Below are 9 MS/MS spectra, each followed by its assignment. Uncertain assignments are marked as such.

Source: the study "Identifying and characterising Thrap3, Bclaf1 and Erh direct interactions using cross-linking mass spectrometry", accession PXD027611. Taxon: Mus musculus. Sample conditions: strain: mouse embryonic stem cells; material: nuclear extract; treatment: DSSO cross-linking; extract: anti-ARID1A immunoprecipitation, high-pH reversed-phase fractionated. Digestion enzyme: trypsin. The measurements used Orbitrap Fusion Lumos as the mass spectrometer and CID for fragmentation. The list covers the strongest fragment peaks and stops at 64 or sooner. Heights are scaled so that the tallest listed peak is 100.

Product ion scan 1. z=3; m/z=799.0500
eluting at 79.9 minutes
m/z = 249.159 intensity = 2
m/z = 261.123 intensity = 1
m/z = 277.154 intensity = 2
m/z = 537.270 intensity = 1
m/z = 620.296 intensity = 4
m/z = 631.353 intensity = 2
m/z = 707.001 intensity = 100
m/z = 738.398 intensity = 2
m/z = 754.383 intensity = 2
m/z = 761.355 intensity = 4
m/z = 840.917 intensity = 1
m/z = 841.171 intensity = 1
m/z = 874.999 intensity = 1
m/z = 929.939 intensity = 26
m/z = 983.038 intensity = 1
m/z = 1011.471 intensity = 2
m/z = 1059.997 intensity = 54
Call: IYPYPSSQEDEEWLRPVMR
Match probability: 60%
Lower-ranked matches: something else, probability 40%
What each peak is: a2 (249.159), internal YP (261.123), b2 (277.154), b4 (537.270), y17+++ (707.001), y18+++ (761.355), y15++ (929.939), y16++ (1011.471), y17++ (1059.997)

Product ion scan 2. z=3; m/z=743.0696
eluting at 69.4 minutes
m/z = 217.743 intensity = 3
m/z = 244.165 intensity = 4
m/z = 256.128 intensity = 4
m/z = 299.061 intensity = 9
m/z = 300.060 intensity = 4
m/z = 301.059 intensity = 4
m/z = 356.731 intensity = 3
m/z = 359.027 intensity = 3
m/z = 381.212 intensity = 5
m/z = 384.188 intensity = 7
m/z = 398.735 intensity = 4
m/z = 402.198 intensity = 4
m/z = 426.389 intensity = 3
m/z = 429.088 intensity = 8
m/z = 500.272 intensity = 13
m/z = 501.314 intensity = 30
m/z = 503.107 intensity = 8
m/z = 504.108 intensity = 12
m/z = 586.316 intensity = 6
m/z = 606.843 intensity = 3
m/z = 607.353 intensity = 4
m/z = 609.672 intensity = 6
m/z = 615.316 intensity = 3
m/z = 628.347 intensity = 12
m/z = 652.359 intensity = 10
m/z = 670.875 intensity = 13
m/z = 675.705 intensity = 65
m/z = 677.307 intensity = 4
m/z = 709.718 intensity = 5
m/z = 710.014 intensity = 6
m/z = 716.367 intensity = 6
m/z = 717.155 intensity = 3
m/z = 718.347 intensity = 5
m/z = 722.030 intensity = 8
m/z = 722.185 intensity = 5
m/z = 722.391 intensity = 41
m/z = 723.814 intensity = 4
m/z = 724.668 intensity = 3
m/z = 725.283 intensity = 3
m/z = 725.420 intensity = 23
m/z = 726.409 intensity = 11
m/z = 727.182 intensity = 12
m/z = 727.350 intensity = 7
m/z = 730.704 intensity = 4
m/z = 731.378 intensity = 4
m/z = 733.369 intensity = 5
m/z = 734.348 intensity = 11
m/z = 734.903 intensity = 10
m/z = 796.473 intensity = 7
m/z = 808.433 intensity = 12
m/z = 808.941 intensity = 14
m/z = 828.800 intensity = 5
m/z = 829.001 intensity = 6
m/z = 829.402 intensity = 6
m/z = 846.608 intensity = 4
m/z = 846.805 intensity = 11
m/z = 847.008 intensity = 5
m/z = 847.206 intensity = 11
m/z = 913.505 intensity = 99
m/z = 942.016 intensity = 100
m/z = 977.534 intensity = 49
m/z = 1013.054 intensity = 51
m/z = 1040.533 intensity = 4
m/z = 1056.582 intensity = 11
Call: TTAAGPLFQQRPYPSPGAVLR
Match probability: 99%
What each peak is: b3-H2O (256.128), b5-H2O (384.188), y8++ (398.735), b5 (402.198), b11++ (586.316), y11++ (606.843), y12++ (670.875), y19+++ (675.705), b13++ (716.367), y13++ (734.903), y8 (796.473), y14++ (808.433), y14++ isotope (808.941), y16++ (913.505), y17++ (942.016), y18++ (977.534), y19++ (1013.054), y10 (1056.582)

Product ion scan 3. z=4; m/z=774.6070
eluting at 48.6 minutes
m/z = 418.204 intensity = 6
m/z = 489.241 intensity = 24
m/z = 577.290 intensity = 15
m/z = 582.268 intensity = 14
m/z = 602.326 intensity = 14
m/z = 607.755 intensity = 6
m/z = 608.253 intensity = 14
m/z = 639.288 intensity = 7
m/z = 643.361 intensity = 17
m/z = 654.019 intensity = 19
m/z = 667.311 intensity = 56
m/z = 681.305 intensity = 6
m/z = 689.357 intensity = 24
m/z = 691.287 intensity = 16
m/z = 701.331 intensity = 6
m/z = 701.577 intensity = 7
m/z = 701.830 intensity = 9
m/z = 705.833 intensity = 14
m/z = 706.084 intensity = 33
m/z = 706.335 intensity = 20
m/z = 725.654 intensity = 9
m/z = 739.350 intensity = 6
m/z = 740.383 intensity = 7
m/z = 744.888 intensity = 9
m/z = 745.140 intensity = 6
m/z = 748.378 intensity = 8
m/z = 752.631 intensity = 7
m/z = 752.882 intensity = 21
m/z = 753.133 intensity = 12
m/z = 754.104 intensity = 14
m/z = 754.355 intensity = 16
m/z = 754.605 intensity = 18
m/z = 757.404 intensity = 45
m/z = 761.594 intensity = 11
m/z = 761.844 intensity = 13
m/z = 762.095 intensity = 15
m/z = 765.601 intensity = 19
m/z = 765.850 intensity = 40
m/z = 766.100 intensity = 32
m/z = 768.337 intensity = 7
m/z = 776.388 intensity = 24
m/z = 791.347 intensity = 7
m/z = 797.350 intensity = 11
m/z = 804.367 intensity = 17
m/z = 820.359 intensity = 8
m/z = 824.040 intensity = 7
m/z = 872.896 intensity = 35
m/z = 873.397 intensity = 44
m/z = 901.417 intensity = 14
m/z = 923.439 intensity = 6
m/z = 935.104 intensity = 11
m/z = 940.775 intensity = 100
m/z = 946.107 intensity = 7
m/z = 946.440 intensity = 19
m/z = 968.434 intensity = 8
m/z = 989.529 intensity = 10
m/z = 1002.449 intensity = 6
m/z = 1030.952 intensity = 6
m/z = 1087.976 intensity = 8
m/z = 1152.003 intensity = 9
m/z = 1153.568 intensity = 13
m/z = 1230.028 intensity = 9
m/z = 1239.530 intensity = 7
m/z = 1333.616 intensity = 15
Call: QM[Oxidation]PPRPPSGQSDSIMHPSMNQSSIAQDR
Match probability: 85%
Lower-ranked matches: something else, probability 15%
What each peak is: y3 (418.204), y4 (489.241), y5 (602.326), b12-NH3++ (639.288), y12++ (667.311), y6 (689.357), y26++++ (705.833), y26++++ isotope (706.084), b6-NH3 (706.335), y7 (776.388), b15-H2O++ (804.367), y23+++ (824.040), b16-H2O++ (872.896), b16-NH3++ (873.397), y16++ (901.417), y26+++ (940.775), y18++ (1002.449), b19-NH3++ (1030.952), b20-NH3++ (1087.976), b21-NH3++ (1152.003), y12 (1333.616)

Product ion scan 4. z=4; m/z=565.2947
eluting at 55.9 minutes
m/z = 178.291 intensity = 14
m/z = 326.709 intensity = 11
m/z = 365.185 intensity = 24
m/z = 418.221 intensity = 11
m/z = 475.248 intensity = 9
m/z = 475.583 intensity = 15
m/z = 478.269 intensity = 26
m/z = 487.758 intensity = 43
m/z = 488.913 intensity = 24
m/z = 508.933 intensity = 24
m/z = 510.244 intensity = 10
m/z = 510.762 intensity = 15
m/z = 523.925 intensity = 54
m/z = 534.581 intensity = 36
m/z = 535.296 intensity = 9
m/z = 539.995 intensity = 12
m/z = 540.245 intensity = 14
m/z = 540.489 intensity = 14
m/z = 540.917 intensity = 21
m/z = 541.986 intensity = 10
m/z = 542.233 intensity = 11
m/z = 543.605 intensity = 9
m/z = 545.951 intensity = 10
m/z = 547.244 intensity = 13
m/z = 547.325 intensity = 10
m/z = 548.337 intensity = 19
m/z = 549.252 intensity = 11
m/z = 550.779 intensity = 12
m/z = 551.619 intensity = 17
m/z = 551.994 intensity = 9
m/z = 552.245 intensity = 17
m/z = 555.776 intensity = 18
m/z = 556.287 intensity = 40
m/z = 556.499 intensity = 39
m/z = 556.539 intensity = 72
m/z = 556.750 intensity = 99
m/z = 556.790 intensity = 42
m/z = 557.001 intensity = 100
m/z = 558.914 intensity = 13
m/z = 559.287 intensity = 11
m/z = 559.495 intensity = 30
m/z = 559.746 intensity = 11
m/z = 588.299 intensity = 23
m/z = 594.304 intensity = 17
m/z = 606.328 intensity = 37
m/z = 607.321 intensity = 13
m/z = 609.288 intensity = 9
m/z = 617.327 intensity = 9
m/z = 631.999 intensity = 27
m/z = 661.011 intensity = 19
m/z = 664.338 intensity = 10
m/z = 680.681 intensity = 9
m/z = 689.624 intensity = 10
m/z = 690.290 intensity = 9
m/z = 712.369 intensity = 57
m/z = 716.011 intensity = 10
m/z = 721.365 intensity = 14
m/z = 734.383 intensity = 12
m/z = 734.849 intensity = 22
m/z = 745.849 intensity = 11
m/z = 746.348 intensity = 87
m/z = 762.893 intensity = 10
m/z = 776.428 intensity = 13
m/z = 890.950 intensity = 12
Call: ISIHVPEGHVAPGETQQISMK
Match probability: 80%
Lower-ranked matches: something else, probability 20%
What each peak is: y3 (365.185), y7++ (418.221), b14+++ (475.248), b14+++ isotope (475.583), y4 (478.269), b15+++ (508.933), b10++ (535.296), y10-H2O++ (550.779), b16+++ (551.619), b17+++ (594.304), y5 (606.328), b18+++ (631.999), b19+++ (661.011), b14++ (712.369), y6 (734.383), b15++ (762.893), b7 (776.428), b17++ (890.950)

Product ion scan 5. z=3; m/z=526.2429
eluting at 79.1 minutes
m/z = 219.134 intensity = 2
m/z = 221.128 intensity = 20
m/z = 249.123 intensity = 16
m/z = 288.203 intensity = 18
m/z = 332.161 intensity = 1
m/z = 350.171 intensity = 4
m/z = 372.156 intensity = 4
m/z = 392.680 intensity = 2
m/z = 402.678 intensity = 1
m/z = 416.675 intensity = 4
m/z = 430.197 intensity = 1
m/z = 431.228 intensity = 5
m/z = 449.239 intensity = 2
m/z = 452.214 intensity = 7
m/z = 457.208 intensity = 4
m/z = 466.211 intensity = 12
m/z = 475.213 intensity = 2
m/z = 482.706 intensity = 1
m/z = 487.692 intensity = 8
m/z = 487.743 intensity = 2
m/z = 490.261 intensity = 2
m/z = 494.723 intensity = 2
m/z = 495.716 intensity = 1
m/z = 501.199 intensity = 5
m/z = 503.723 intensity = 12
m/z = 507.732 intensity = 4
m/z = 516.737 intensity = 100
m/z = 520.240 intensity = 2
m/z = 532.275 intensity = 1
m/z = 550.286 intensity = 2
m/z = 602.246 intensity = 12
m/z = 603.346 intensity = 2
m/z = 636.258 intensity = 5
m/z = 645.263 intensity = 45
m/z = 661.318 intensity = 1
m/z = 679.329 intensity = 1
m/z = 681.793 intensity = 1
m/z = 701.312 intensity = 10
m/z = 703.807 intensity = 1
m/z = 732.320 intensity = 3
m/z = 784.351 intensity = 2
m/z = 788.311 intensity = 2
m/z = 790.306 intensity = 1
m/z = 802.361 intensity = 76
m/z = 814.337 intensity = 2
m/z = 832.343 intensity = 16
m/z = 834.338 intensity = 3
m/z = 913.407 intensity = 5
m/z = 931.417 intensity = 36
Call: IGTSFSVEDISDIR with a calcium ion in place of two protons (+37.947 Da); the site is not settled
Match probability: 40%
Lower-ranked matches: something else, probability 60%
What each peak is: y2 (288.203), y4 (490.261), parent-H2O+++ (520.240), y5 (603.346), y12++ (703.807), y13++ (732.320)

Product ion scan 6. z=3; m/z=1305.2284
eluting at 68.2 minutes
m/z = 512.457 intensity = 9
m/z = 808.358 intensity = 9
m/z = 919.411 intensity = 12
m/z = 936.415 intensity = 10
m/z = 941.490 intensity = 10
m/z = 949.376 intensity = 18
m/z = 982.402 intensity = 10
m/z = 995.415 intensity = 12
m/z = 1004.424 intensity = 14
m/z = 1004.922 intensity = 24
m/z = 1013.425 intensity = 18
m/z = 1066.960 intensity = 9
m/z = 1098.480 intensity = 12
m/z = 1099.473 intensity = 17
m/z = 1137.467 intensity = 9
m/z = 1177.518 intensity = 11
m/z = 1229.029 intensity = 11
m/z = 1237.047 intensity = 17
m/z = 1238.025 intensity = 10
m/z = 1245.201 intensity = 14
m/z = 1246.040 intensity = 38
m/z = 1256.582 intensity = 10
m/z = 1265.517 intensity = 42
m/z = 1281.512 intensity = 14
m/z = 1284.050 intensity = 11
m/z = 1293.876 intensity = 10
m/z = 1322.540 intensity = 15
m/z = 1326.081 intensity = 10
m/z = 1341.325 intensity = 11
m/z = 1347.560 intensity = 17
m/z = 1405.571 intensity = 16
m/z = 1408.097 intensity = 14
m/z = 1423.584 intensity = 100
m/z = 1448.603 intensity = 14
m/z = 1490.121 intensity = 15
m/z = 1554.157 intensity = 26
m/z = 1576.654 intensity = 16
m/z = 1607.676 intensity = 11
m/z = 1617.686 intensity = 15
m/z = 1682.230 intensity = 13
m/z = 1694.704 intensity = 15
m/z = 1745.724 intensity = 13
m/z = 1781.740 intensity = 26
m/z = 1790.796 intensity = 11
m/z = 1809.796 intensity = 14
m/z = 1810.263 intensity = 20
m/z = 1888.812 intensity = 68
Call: HDSYGNQFSTQGTPSSSPFPSQQTTM[Oxidation]YQQQQQNY
Match probability: 99%
What each peak is: y6 (808.358), y7 (936.415), b8 (949.376), b19-H2O++ (1004.424), b19-NH3++ (1004.922), b19++ (1013.425), y8 (1099.473), b10 (1137.467), b11 (1265.517), b24++ (1284.050), b12 (1322.540), b25-NH3++ (1326.081), y10 (1347.560), b13-H2O (1405.571), b26++ (1408.097), b13 (1423.584), y11 (1448.603), y12 (1576.654), b15 (1607.676), b29++ (1617.686), b16 (1694.704), b31++ (1745.724), b17 (1781.740), b32++ (1809.796), y15 (1888.812)

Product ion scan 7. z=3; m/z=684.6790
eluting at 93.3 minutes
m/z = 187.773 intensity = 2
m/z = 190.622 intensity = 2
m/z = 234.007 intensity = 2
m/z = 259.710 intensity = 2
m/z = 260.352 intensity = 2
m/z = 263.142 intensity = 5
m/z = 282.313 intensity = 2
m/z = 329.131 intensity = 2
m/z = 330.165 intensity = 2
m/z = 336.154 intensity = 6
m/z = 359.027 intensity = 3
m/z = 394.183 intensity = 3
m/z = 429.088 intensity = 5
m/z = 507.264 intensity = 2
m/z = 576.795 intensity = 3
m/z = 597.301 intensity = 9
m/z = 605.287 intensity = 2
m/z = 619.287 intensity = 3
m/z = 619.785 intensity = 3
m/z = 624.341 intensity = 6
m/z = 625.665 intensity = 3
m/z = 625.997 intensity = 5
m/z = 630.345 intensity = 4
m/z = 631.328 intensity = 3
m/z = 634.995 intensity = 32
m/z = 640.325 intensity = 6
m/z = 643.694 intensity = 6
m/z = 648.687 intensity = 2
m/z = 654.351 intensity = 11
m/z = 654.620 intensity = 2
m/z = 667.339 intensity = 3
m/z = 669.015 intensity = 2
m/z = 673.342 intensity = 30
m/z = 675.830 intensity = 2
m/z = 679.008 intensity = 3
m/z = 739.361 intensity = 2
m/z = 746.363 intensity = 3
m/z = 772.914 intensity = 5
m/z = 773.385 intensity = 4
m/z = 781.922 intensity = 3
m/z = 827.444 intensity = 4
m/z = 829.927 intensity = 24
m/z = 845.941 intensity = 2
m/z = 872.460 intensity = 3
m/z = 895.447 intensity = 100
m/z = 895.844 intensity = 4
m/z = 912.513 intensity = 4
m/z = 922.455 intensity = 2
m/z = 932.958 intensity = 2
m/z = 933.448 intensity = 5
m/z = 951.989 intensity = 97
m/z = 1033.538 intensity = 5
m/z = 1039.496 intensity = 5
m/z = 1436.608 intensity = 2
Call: DPGEVRPDITHQSLLMLM
Match probability: 90%
What each peak is: y2 (263.142), internal DIT (330.165), y3 (394.183), y4 (507.264), parent-NH3+++ (679.008), b14++ (773.385), y14++ (827.444), b15++ (829.927), b16++ (895.447), b17++ (951.989)

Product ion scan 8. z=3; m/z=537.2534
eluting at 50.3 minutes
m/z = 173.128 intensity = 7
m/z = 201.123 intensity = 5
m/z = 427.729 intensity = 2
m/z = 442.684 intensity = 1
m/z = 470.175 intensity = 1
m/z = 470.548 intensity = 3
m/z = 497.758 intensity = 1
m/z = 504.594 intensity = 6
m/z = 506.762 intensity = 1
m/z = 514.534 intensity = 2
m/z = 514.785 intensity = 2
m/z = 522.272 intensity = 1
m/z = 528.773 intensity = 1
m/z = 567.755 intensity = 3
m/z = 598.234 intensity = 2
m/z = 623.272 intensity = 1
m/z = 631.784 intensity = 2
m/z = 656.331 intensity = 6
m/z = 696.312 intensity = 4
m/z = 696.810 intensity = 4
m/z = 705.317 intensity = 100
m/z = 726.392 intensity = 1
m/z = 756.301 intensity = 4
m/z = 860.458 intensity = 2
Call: SIFQHIQSAQS[Phospho]QR
Match probability: 95%
What each peak is: a2 (173.128), b2 (201.123), b7++ (427.729), y7++ (442.684), y3 (470.175), y11+++ (470.548), b9-H2O++ (497.758), parent-H3PO4+++ (504.594), b9++ (506.762), y9++ (567.755), y4 (598.234), y10-NH3++ (623.272), y10++ (631.784), y11-H3PO4++ (656.331), y11-H2O++ (696.312), y11-NH3++ (696.810), y11++ (705.317), b6 (726.392), y6 (756.301)

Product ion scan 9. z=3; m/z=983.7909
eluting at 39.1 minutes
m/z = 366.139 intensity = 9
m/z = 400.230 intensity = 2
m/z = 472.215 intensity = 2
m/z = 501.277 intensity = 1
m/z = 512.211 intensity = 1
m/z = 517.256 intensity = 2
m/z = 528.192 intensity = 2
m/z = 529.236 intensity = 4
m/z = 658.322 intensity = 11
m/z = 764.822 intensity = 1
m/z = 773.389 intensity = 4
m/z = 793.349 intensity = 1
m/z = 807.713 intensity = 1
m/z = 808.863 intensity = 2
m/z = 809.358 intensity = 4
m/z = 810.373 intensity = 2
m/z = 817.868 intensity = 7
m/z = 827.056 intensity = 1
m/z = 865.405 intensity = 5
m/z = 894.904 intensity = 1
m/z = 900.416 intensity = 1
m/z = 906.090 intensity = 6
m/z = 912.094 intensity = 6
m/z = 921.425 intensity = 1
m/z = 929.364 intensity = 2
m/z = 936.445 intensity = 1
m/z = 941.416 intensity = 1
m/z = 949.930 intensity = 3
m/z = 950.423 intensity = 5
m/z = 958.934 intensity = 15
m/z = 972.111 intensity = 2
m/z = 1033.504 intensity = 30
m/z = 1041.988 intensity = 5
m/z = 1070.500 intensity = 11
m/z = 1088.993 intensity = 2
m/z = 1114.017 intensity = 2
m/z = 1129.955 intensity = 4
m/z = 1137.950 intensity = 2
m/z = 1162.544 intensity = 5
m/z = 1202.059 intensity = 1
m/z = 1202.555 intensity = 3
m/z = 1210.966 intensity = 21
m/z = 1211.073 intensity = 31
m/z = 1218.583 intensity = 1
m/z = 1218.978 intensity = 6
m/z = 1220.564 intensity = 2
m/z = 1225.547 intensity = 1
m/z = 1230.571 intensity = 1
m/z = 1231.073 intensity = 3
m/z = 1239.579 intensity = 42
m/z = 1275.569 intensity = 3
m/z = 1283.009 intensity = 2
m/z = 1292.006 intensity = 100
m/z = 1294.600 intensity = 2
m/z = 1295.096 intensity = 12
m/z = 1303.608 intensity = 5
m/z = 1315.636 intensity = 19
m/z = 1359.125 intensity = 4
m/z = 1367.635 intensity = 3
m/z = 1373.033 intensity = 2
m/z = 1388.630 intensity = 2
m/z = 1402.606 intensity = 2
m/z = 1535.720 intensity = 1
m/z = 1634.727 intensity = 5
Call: SQQQGPPSGPQQGHGYPGQPYGSQTPQR
Match probability: 99%
What each peak is: y3 (400.230), b4 (472.215), y4 (501.277), b5-NH3 (512.211), y9++ (517.256), b5 (529.236), y12++ (658.322), y7 (773.389), b8-NH3 (793.349), b16-H2O++ (808.863), b16-NH3++ (809.358), b8 (810.373), b16++ (817.868), y16++ (865.405), b18++ (894.904), y26+++ (912.094), y8 (936.445), b19-H2O++ (949.930), b19-NH3++ (950.423), b19++ (958.934), y9 (1033.504), y19++ (1041.988), y20++ (1070.500), b21++ (1088.993), y21++ (1114.017), y22++ (1162.544), y23-H2O++ (1202.059), b12-H2O (1202.555), y23++ (1211.073), y11 (1218.583), b12 (1220.564), y24-H2O++ (1230.571), y24-NH3++ (1231.073), y24++ (1239.579), b25++ (1275.569), y25-H2O++ (1294.600), y25-NH3++ (1295.096), y25++ (1303.608), y12 (1315.636), y26-NH3++ (1359.125), y26++ (1367.635), y14 (1535.720), b16 (1634.727)